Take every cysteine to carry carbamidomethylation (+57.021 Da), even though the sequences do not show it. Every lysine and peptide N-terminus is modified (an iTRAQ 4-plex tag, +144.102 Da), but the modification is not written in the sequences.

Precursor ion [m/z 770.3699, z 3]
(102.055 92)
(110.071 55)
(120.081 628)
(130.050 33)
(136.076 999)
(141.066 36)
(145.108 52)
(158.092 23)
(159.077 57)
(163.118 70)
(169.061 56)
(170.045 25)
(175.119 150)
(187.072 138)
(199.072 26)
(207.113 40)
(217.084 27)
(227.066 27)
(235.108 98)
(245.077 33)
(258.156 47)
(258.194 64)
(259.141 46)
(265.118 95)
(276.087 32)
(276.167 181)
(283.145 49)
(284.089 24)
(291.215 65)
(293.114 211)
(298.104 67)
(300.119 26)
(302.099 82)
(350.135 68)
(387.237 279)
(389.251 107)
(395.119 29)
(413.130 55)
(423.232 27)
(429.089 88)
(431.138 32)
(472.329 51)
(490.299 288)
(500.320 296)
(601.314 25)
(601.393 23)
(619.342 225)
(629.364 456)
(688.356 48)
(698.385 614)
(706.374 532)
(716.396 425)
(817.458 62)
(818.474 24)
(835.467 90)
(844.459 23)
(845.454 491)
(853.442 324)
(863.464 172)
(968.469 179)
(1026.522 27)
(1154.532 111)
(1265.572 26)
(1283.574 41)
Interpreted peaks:
m/z 175.119: y1 +R
m/z 276.167: y2 +T
m/z 389.251: y3 +L
m/z 490.299: y4 +T
m/z 619.342: y5 +E
m/z 706.374: y6 +S
m/z 853.442: y7 +F
m/z 968.469: y8 +D
m/z 1154.532: y10 +GE
m/z 1283.574: y11 +E
m/z 258.194: b1 +I
m/z 387.237: b2 +E
m/z 500.320: b3 +I
m/z 629.364: b4 +E
m/z 716.396: b5 +S
m/z 863.464: b6 +F
m/z 1026.522: b7 +Y
m/z 158.092: y1-NH3
m/z 258.156: y2-H2O
m/z 259.141: y2-NH3
m/z 688.356: y6-H2O
m/z 1265.572: y11-H2O
m/z 698.385: b5-H2O
m/z 845.454: b6-H2O
m/z 472.329: a3
m/z 835.467: a6
m/z 159.077: EG-CO internal
m/z 169.061: EG-H2O internal
m/z 187.072: EG internal
m/z 199.072: ES-H2O internal
m/z 207.113: SF-CO internal
m/z 217.084: ES internal
m/z 227.066: ED-H2O internal
m/z 235.108: SF internal
m/z 245.077: ED internal
m/z 265.118: YE-CO internal
m/z 284.089: GED-H2O internal
m/z 293.114: YE internal
m/z 302.099: GED internal
m/z 350.135: YEG internal
m/z 431.138: EGED internal
m/z 102.055: imm. E
m/z 120.081: imm. F
m/z 136.076: imm. Y
Ranking:
1. IEIESFYEGEDFSETLTR 0.99
Formula: C100[13C]3H153N22[15N]O37
Theoretical neutral mass: 2308.0869 Da
Cleavages seen: 16 of 17
Protein: Endoplasmic reticulum chaperone BiP (HSPA5, P11021)

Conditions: The material is from Homo sapiens. Proteolysis was carried out with trypsin. Acquisition instrument: LTQ Orbitrap Velos.